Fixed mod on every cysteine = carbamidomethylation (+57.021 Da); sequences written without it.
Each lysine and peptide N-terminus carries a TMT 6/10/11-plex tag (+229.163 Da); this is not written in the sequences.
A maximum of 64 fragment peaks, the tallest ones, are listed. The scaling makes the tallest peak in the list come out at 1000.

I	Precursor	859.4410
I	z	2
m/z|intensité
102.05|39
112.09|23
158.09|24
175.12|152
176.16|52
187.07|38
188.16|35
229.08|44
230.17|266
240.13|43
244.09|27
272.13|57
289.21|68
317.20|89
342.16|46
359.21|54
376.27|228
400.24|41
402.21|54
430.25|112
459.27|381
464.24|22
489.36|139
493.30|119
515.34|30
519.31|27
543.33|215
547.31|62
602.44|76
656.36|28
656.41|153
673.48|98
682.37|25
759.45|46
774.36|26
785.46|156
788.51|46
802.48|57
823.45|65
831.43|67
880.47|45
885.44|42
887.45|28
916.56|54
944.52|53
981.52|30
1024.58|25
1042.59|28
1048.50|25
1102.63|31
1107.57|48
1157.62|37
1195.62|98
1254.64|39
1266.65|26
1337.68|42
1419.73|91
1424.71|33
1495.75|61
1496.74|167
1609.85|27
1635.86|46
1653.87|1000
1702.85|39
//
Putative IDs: {"SM[Oxidation]FYLGTVDAVNR": "99%"}
Mods: oxidation on M2; Chemical formula: C73[13C]4H121N18[15N]O23S; Intensity explained: 32%; Bonds covered: 7 of 12; Protein's organism: Nematostella vectensis; Order taken from the database: G6-D9, A10-N12
Fragment ions: immonium R-NH3 (112.09), y1-NH3 (158.09), y1 (175.12), whole tag (230.17), y2-NH3 (272.13), a1 (289.21), b1 (317.20), b2-CH4SO (400.24), y4 (459.27), b2 (464.24), b3-CH4SO (547.31), b5-CH4SO (823.45), y8 (831.43), b6-CH4SO (880.47), b5 (887.45), y9 (944.52), b7-CH4SO (981.52), y10 (1107.57), b9-CH4SO (1195.62), y11 (1254.64), b10-CH4SO (1266.65), y12-CH4SO (1337.68)

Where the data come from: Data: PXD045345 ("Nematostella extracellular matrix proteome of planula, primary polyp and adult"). The sample originates from Nematostella vectensis. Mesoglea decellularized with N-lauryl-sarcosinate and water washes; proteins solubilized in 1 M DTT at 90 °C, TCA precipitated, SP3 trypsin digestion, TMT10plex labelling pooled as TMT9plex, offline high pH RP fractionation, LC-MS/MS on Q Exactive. Protease for the digest: trypsin. Measurements were performed with Q Exactive as the instrument.